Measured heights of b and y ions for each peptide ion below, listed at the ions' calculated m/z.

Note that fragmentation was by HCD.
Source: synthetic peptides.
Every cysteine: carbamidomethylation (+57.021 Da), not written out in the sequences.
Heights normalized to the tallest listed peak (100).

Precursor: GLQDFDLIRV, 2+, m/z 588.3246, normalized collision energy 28
118.086 1 y1
171.113 28 b2
274.187 37 y2
299.171 13 b3
381.729 3 y6 2+
387.271 25 y3
414.198 8 b4
500.355 27 y4
503.272 22 y8 2+
529.785 2 b9 2+
559.814 2 y9 2+
561.267 4 b5
615.382 49 y5
676.294 2 b6
762.451 47 y6
789.378 3 b7
877.478 100 y7
902.462 1 b8
1005.536 42 y8
1058.563 1 b9

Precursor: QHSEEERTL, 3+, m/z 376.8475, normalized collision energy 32
132.102 29 y1
233.150 12 y2
266.125 17 b2
353.157 13 b3
389.251 61 y3
482.199 10 b4
518.293 100 y4
647.336 35 y5
863.411 38 y7

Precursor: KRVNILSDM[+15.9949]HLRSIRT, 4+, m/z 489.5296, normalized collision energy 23
120.066 17 y1
306.203 10 b5 2+
362.745 21 b6 2+
411.212 5 y10 3+
448.907 7 y11 3+
463.775 3 b8 2+
498.315 2 b4
515.285 10 y8 2+
572.798 9 y9 2+
605.822 2 b10 2+
611.399 9 b5
616.314 100 y10 2+
672.856 23 y11 2+

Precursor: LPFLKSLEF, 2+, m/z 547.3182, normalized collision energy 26
166.086 12 y1
211.144 8 b2
295.129 2 y2
358.213 4 b3
400.257 1 b7 2+
442.250 3 y7 2+
464.779 7 b8 2+
471.297 2 b4
490.776 100 y8 2+
495.245 1 y4
599.392 1 b5
623.340 5 y5
686.424 2 b6
736.424 9 y6
799.508 2 b7
883.492 22 y7
928.550 10 b8
980.545 10 y8

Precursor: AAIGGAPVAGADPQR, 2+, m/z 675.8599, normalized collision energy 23
143.081 2 b2
175.119 1 y1
256.166 6 b3
303.178 1 y2
313.187 6 b4
370.208 7 b5
400.230 18 y3
441.246 43 b6
455.741 26 y9 2+
491.259 4 y10 2+
515.257 4 y4
519.770 1 y11 2+
538.298 1 b7
548.281 9 y12 2+
586.294 3 y5
604.823 25 y13 2+
637.367 5 b8
640.341 2 y14 2+
643.316 14 y6
708.404 4 b9
714.353 13 y7
765.425 1 b10
813.421 2 y8
836.462 1 b11
910.474 100 y9
951.489 3 b12
981.511 5 y10
1038.533 9 y11
1095.554 19 y12
1176.601 1 b14
1208.638 1 y13

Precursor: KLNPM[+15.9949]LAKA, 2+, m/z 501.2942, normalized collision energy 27
218.150 45 y2
242.186 12 b2
289.187 10 y3
300.662 6 b5 2+
323.683 2 y6 2+
356.229 24 b3
357.204 4 b6 2+
380.705 3 y7 2+
392.723 4 b7 2+
402.271 4 y4
456.770 5 b8 2+
549.307 3 y5
600.317 14 b5
646.359 54 y6
713.401 23 b6
760.402 62 y7
784.439 100 b7
873.486 46 y8
912.534 2 b8

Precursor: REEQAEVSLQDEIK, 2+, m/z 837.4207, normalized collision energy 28
147.113 64 y1
260.197 82 y2
415.194 19 b3
504.266 24 y4
632.325 33 y5
707.826 18 b12 2+
743.332 52 b6
832.441 35 y7
842.400 83 b7
929.432 30 b8
931.509 16 y8
1042.516 63 b9
1170.575 34 b10
1285.602 63 b11
1414.645 100 b12
1527.729 45 b13

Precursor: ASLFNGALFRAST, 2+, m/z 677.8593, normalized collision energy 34
120.066 5 y1
159.076 15 b2
207.098 4 y2
272.160 22 b3
347.698 1 y6 2+
419.229 4 b4
434.236 23 y4
533.272 3 b5
539.296 1 b10 2+
542.283 1 y10 2+
581.304 40 y5
590.293 2 b6
642.341 1 y12 2+
694.388 47 y6
765.425 24 y7
822.447 80 y8
936.490 100 y9
1077.584 4 b10
1083.558 52 y10
1148.621 1 b11
1196.642 5 y11
1235.653 1 b12
1283.674 1 y12

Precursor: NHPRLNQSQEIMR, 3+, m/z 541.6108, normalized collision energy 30
175.119 3 y1
252.109 24 b2
306.159 1 y2
382.192 1 y6 2+
419.243 2 y3
430.728 1 b7 2+
474.244 1 b8 2+
538.273 1 b9 2+
548.286 4 y4
602.794 1 b10 2+
637.835 1 y10 2+
659.337 1 b11 2+
676.345 4 y5
686.362 100 y11 2+
732.390 1 b6
754.891 1 y12 2+
763.377 4 y6
891.435 1 y7

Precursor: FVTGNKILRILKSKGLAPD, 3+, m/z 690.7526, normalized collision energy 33
134.045 6 y1
231.098 100 y2
247.144 22 b2
302.135 9 y3
348.192 3 b3
515.314 2 b9 2+
628.398 2 b11 2+
647.351 2 b6
655.911 2 y12 2+
687.367 3 y7
692.445 3 b12 2+
712.453 6 y13 2+
800.009 2 b14 2+
815.462 4 y8
828.520 2 b15 2+
862.033 12 y16 2+
885.062 6 b16 2+
912.557 54 y17 2+
920.580 32 b17 2+
962.091 4 y18 2+